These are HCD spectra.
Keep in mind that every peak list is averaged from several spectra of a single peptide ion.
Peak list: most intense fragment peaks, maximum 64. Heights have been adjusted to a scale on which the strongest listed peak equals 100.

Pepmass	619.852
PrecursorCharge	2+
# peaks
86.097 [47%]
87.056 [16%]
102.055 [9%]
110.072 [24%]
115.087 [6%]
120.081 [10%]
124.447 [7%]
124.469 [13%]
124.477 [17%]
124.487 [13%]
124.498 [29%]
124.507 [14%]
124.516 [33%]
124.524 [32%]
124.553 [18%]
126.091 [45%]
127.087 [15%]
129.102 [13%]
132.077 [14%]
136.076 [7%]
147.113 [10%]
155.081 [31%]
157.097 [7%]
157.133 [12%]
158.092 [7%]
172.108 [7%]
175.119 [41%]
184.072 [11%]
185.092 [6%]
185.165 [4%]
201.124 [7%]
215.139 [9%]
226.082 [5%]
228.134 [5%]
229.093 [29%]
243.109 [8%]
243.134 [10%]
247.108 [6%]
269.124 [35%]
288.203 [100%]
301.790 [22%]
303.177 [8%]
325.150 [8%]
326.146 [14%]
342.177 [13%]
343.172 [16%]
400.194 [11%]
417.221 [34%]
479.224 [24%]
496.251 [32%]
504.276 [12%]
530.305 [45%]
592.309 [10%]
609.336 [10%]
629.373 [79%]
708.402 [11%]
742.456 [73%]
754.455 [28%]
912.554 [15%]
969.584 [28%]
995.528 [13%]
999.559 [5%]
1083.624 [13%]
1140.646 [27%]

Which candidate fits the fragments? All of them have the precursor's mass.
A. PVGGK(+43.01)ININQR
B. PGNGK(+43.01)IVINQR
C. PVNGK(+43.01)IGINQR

Choose B, PGNGK(+43.01)IVINQR. The b and y ions that match come to 4 for A, 9 for B and 4 for C.

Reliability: 99%
Identified fragments:
  86.097 immonium L/I
  87.056 immonium N
  127.087 a2
  155.081 b2
  158.092 y1-NH3
  175.119 y1
  229.093 int GNG
  269.124 b3
  303.177 y2
  326.146 b4
  343.172 int NGK(+43.01)
  400.194 y3-NH3
  417.221 y3
  530.305 y4
  629.373 y5
  742.456 y6